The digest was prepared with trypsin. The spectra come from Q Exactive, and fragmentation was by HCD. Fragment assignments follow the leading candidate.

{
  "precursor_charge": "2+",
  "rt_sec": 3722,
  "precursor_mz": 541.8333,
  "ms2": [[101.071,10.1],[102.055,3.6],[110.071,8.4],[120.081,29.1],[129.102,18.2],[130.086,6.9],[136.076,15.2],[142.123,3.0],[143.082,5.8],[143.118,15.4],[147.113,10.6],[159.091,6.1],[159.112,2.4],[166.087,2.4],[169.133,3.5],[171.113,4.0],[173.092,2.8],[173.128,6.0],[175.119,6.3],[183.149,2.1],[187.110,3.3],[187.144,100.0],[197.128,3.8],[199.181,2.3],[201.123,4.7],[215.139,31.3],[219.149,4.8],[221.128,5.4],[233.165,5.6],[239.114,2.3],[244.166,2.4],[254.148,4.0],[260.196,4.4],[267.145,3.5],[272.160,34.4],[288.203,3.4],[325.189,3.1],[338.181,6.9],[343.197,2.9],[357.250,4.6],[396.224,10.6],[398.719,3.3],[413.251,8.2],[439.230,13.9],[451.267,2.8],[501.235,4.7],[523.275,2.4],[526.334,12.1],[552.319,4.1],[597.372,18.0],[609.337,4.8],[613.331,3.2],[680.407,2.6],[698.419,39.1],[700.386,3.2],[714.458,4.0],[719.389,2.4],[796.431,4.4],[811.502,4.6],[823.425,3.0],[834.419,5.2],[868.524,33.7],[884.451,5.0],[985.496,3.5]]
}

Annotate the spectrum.
y1 +K at 147.113 | y2 +I at 260.196 | y3 +H[Oxidation] at 413.251 | y4 +L at 526.334 | y5 +A at 597.372 | y6 +T at 698.419 | y7 +I at 811.502 | y8 +G at 868.524 | b2 +TL at 215.139 | b3 +G at 272.160 | y1-H2O at 129.102 | y1-NH3 at 130.086 | y3-NH3 at 396.224 | y6-H2O at 680.407 | b2-H2O at 197.128 | b3-H2O at 254.148 | a2 at 187.144 | a3 at 244.166 | int. LG-CO at 143.118 | int. LG at 171.113 | int. TA at 173.092 | int. LH[Oxidation] at 267.145 | int. ALH[Oxidation] at 338.181 | int. GITA at 343.197 | int. TALH[Oxidation] at 439.230 | int. ALH[Oxidation]I at 451.267 | imm(H) at 110.071

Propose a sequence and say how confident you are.
TLGITALH[Oxidation]IK
Match confidence: highly likely

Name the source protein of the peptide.
Small ribosomal subunit protein uS11A (RpS14a, C0HKA0), residues 87 to 96.

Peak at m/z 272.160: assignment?
The peak at m/z 272.160 is the ion b3, which here means the first 3 residues (TLG), charge 1+.